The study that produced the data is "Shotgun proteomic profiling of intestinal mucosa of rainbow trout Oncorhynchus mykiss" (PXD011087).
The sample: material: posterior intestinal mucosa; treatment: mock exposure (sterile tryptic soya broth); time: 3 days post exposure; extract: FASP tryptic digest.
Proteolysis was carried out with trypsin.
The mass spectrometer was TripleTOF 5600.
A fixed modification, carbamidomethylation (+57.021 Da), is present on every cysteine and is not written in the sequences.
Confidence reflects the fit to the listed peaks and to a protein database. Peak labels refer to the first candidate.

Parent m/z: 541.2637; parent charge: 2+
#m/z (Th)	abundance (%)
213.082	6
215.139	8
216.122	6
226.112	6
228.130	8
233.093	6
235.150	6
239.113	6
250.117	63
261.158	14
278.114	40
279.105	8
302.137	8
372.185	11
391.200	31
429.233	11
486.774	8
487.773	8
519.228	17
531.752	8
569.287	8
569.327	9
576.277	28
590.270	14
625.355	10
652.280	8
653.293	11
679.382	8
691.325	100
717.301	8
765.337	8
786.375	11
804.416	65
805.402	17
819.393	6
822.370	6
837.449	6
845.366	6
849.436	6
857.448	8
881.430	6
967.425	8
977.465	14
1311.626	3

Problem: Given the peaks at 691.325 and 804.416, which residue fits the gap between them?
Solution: Spacing 113.091 -> leucine or isoleucine (L/I), residue mass 113.084.

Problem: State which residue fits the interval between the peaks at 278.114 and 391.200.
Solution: The observed gap, 113.086, agrees with the residue mass of leucine or isoleucine (L/I), 113.084.

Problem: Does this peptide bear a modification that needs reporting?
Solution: No modifications to list.

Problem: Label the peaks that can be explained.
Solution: 261.16: y2 +NK, 590.27: y5 +AEE, 691.33: y6 +T, 804.42: y7 +I, 278.11: b2 +NY, 391.20: b3 +I, 372.19: y3-H2O, 250.12: a2, 215.14: int(IT), 302.14: int(TAE)

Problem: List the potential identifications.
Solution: NYITAEENK - 0.95

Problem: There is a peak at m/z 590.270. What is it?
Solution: The signal at m/z 590.270 is annotated y5: the last 5 residues (AEENK), charge 1+.

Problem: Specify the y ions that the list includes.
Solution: y2, y5, y6 and y7.